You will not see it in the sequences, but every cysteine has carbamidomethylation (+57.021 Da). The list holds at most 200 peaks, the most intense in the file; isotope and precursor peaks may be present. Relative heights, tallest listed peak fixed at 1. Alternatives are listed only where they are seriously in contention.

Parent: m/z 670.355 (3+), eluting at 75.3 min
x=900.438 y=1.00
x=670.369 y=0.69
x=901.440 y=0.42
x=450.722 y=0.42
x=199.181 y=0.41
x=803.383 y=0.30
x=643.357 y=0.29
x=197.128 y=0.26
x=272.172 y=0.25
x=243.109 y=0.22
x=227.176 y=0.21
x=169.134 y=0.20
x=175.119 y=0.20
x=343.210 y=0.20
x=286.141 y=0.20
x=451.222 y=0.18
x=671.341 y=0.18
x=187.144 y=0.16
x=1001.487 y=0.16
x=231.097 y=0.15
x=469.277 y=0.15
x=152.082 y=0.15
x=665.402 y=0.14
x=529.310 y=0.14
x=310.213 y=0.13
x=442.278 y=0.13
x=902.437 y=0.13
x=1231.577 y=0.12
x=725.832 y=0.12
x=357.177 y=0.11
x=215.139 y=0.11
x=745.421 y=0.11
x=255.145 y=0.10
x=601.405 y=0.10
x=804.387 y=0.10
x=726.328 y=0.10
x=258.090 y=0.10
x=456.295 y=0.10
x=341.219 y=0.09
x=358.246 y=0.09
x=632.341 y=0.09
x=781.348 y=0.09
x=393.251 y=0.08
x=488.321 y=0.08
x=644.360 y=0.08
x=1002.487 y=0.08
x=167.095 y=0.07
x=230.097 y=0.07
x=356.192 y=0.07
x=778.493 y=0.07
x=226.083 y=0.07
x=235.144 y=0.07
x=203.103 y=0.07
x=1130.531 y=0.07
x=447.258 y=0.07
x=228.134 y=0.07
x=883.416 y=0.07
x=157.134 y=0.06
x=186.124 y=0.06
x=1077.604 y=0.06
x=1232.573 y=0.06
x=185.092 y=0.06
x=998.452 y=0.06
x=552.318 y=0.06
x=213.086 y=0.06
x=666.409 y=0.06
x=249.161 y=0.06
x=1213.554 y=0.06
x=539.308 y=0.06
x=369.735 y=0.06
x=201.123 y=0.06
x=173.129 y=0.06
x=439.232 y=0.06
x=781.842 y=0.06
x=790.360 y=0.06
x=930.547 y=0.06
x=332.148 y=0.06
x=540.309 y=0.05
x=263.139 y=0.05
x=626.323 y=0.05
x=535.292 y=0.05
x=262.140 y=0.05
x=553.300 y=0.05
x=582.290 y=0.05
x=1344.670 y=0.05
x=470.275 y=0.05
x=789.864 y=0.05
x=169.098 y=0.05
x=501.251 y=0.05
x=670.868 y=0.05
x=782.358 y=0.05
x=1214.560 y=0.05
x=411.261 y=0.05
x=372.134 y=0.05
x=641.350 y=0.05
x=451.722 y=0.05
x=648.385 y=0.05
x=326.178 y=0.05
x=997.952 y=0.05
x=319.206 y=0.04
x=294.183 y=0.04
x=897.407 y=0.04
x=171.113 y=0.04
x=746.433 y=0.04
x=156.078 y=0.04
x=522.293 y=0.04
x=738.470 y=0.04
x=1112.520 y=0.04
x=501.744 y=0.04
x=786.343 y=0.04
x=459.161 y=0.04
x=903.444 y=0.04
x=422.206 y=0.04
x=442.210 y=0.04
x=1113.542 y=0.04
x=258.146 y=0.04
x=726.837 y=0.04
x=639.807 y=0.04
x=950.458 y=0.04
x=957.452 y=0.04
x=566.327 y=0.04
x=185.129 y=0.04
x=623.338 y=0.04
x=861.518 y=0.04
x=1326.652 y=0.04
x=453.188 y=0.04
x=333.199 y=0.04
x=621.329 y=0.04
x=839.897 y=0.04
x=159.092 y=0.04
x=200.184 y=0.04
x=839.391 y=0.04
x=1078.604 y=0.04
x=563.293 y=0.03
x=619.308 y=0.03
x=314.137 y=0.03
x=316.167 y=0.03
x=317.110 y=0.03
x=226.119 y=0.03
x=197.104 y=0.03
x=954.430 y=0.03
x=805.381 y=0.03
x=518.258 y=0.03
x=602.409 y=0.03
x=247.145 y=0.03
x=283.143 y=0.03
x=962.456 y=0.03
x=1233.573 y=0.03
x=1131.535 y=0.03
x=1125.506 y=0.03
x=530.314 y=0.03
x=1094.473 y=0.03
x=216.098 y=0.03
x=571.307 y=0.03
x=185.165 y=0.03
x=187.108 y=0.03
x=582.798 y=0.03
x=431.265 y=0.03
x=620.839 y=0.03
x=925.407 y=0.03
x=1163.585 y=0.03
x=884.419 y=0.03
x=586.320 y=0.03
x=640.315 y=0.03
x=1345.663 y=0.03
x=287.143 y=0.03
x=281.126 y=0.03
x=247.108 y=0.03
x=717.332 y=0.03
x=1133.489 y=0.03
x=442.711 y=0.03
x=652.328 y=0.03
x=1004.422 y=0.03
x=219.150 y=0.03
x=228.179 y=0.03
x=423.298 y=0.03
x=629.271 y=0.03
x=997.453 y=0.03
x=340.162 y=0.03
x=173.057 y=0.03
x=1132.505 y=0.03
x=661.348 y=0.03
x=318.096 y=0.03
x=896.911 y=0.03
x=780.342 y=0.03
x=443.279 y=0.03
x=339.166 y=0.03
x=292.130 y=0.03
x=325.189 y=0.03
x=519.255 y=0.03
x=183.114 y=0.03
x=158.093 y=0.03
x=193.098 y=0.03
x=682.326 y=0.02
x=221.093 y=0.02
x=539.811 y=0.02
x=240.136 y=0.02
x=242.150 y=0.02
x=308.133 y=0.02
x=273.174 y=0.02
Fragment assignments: 158.09 y1-NH3 | 169.10 int AP | 169.13 int PV-CO | 171.11 int VA | 175.12 y1 | 187.11 int SV | 187.14 int IT-CO | 197.13 int PV | 199.18 a2 | 200.18 a2 M+1 | 203.10 int TE-CO | 213.09 int TE-H2O | 215.14 int IT | 226.12 int QP | 227.18 b2 | 228.13 int IN | 228.18 b2 M+1 | 230.10 int PC-CO | 231.10 int TE | 240.14 int SVA-H2O | 243.11 int NQ | 255.15 y2-NH3 | 258.09 int PC | 258.15 int SVA | 272.17 y2 | 273.17 y2 M+1 | 310.21 int PVI | 314.14 int TET-H2O | 325.19 int QPV | 332.15 int TET | 340.16 int NQP | 341.22 b3 | 343.21 y3 | 356.19 int INQ | 372.13 int PCN | 411.26 int PVIT | 439.23 int NQPV | 442.21 y8-NH3^2+ | 442.28 y4 | 442.71 y8-NH3^2+ M+1 | 443.28 y4 M+1 | 450.72 y8^2+ | 451.22 y8^2+ M+1 | 451.72 y8^2+ M+2 | 469.28 b4 | 501.25 y9^2+ | 529.31 y5 | 530.31 y5 M+1 | 566.33 b5 | 626.32 y6-NH3 | 629.27 int PCNSVA | 641.35 int PVITET | 643.36 y6 | 644.36 y6 M+1 | 665.40 b6 | 666.41 b6 M+1 | 803.38 y7 | 804.39 y7 M+1 | 861.52 b8-H2O | 883.42 y8-NH3 | 884.42 y8-NH3 M+1 | 900.44 y8 | 901.44 y8 M+1 | 902.44 y8 M+2 | 903.44 y8 M+3 | 1001.49 y9 | 1002.49 y9 M+1 | 1112.52 y10-H2O | 1130.53 y10 | 1131.54 y10 M+1 | 1213.55 y11-H2O | 1214.56 y11-H2O M+1 | 1231.58 y11 | 1232.57 y11 M+1 | 1233.57 y11 M+2 | 1326.65 y12-H2O | 1344.67 y12 | 1345.66 y12 M+1
Proposed peptides:
#1 IINQPVITETPCNSVAPR (99%)
Modified residues: only the fixed ones | Elemental formula: C86H145N25O28S | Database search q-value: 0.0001 | Source protein: Cuticle protein (A0A8R1WJL2) | Location: 92-109 | Taxon: Bombyx mori | Neutral mass: 2008.043 Da
Probable co-eluting peptide: DGLALTLSNDVQGDDGRPAYGDGKDK (4+, m/z 670.07): 173.06 b2 | 262.14 y2 | 286.14 b3 | 357.18 b4 | 447.26 y4 | 571.31 b6 | 619.31 y6 | 950.46 y9 | 1163.59 y11

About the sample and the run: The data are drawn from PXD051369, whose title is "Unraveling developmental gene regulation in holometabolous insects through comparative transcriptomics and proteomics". The biological source of the sample is Bombyx mori. Conditions of this sample: material: whole animal; time: egg, freshly laid (white); stage: egg. Proteins were cut into peptides with trypsin. How were the spectra acquired? On Orbitrap Exploris 480, using HCD.